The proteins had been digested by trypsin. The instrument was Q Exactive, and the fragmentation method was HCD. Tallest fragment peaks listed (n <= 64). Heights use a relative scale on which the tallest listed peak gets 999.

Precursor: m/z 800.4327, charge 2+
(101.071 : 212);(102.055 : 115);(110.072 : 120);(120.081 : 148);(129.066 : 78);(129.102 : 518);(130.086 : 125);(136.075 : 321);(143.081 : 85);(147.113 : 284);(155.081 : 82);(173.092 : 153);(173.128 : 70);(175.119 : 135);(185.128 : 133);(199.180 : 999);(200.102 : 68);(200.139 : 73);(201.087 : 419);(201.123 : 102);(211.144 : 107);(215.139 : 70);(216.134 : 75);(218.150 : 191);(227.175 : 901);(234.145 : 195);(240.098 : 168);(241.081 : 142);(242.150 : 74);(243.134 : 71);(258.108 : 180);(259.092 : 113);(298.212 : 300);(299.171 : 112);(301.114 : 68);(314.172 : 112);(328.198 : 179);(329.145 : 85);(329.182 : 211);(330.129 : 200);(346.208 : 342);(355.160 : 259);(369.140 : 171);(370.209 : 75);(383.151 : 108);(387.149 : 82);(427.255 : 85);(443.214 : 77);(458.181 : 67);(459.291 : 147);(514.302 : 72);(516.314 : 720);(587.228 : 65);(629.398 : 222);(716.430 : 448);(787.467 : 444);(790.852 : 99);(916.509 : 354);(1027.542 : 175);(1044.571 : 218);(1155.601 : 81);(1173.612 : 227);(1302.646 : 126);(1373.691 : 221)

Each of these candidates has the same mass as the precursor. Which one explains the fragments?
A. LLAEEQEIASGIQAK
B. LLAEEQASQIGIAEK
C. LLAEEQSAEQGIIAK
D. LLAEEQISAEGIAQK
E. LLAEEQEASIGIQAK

Answer: E
Compare the matched b and y ions: 14 for A, 9 for B, 11 for C, 12 for D and 16 for E.

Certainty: confident
Ions assigned:
101.071	imm. Q
102.055	imm. E
129.102	y1-H2O
130.086	y1-NH3
147.113	y1
173.092	int. AE-CO
185.128	int. LA
199.180	a2
200.102	int. QA
200.139	y2-H2O
201.087	int. AE
201.123	y2-NH3
218.150	y2
227.175	b2
240.098	int. EQ-H2O
241.081	int. EE-H2O
242.150	int. IQ
258.108	int. EQ
259.092	int. EE
298.212	b3
299.171	int. GIQ
314.172	int. LAE
328.198	y3-H2O
329.145	int. QEA
329.182	y3-NH3
330.129	int. AEE
346.208	y3
369.140	int. EEQ-H2O
370.209	int. GIQA
387.149	int. EEQ
427.255	b4
443.214	int. LAEE
459.291	y4
516.314	y5
629.398	y6
716.430	y7
787.467	y8
916.509	y9
1027.542	y10-NH3
1044.571	y10
1155.601	y11-H2O
1173.612	y11
1302.646	y12
1373.691	y13